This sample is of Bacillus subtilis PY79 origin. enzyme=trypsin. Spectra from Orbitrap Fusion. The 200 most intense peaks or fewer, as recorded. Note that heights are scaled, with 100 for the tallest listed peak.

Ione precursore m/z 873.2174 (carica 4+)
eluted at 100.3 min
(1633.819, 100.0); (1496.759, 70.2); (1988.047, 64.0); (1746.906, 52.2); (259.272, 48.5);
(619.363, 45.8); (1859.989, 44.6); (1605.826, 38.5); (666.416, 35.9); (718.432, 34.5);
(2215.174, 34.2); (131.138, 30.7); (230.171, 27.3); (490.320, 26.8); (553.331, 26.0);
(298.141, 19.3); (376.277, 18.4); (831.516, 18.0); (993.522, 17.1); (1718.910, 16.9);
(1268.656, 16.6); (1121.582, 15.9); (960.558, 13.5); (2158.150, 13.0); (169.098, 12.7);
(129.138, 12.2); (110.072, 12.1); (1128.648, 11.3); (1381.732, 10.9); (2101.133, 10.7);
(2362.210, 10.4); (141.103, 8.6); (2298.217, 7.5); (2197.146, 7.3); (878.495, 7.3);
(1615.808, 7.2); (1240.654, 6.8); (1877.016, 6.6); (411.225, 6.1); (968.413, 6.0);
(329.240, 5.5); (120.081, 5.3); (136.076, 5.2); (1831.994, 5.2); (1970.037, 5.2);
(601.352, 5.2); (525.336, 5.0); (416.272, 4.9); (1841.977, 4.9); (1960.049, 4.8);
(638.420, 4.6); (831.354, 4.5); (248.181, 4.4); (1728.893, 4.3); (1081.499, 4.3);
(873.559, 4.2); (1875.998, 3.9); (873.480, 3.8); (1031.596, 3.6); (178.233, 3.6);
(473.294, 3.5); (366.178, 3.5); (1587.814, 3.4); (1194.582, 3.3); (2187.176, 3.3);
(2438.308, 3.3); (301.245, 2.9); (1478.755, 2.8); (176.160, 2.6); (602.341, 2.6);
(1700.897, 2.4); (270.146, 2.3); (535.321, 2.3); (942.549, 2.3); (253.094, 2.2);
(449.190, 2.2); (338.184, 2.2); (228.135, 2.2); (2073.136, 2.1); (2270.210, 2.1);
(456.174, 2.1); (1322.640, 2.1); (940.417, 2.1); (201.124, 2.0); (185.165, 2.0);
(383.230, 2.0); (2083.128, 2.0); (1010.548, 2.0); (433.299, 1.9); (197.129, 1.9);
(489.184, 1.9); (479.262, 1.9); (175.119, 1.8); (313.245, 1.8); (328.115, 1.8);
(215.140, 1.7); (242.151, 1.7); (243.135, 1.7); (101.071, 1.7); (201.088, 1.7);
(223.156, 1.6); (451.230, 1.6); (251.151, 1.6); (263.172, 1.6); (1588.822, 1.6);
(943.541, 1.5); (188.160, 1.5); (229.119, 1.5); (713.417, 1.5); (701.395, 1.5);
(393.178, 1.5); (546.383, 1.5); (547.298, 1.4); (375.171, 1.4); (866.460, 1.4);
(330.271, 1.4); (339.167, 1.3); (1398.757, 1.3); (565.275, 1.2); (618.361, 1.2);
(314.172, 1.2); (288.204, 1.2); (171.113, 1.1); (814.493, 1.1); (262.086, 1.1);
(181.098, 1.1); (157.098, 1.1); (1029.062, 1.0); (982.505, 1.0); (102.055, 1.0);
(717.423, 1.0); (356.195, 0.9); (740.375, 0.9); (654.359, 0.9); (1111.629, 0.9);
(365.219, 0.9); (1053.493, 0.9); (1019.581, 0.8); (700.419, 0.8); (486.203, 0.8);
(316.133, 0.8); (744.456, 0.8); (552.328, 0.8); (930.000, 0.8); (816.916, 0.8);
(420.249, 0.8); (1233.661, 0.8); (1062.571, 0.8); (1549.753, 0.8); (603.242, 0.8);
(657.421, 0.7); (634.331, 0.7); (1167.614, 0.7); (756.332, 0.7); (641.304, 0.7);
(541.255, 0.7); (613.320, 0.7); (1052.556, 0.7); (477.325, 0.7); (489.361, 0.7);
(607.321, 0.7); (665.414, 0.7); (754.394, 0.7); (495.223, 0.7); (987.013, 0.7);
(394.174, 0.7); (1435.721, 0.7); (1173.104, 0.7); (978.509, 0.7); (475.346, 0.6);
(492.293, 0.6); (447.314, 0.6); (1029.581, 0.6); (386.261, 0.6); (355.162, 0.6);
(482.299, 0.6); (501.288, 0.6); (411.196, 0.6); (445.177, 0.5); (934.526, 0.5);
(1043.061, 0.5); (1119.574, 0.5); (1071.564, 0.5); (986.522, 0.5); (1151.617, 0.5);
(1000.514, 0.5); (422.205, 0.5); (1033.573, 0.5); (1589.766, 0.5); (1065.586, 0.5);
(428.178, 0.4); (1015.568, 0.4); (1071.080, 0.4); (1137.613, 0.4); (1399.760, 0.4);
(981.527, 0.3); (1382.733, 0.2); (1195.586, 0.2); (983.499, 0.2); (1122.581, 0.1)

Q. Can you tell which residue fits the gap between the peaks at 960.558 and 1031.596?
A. They sit 71.038 apart, and that matches alanine (A) (residue mass 71.037).

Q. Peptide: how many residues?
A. 27 residues long.

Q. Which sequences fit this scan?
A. [+229.1629]-VSHLPDDQFLDHIIQLGGM[+15.9949]PAELVENK[+229.1629]
Match confidence: 0.99

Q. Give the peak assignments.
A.
mz,ion
101.071,imm. Q
102.055,imm. E
110.072,imm. H
120.081,imm. F
129.138,reporter
131.138,reporter
141.103,int(PA-28)
169.098,int(PA)
171.113,int(LG)
201.088,int(AE)
201.124,int(LD-28)
215.140,int(EL-28)
223.156,int(HL-28)
228.135,int(LGG)
229.119,int(LD)
230.171,whole tag
242.151,int(IQ)
243.135,int(EL)
251.151,int(HL)
253.094,int(DH)
262.086,int(GGM[+15.9949])
298.141,int(PAE)
301.245,a(1)
314.172,int(AEL)
316.133,int(M[+15.9949]PA)
328.115,int(PDD)
329.240,b(1)
338.184,int(SHL)
356.195,int(QLGG)
366.178,int(LDH)
375.171,int(LGGM[+15.9949])
376.277,y(1)
411.225,int(PAEL)
416.272,b(2)
445.177,int(M[+15.9949]PAE)
456.174,int(PDDQ)
473.294,y(2)-17
479.262,int(LDHI)
490.320,y(2)
492.293,int(HIIQ)
525.336,a(3)
535.321,b(3)-18
553.331,b(3)
601.352,y(3)-18
602.341,y(3)-17
603.242,int(PDDQF)
619.363,y(3)
638.420,a(4)
666.416,b(4)
700.419,y(4)-18
718.432,y(4)
740.375,b(11)-17^2
814.493,y(5)-17
831.516,y(5)
878.495,b(6)
942.549,y(6)-18
960.558,y(6)
993.522,b(7)
1031.596,y(7)
1121.582,b(8)
1122.581,b(8) 13C
1128.648,y(8)
1173.104,b(19)-17^2
1240.654,y(20)-17^2
1268.656,b(9)
1381.732,b(10)
1382.733,b(10) 13C
1478.755,b(11)-18
1496.759,b(11)
1605.826,a(12)
1615.808,b(12)-18
1633.819,b(12)
1718.910,a(13)
1728.893,b(13)-18
1746.906,b(13)
1831.994,a(14)
1841.977,b(14)-18
1859.989,b(14)
1960.049,a(15)
1970.037,b(15)-18
1988.047,b(15)
2073.136,a(16)
2083.128,b(16)-18
2101.133,b(16)
2158.150,b(17)
2187.176,a(18)
2215.174,b(18)
2298.217,b(19)-64
2362.210,b(19)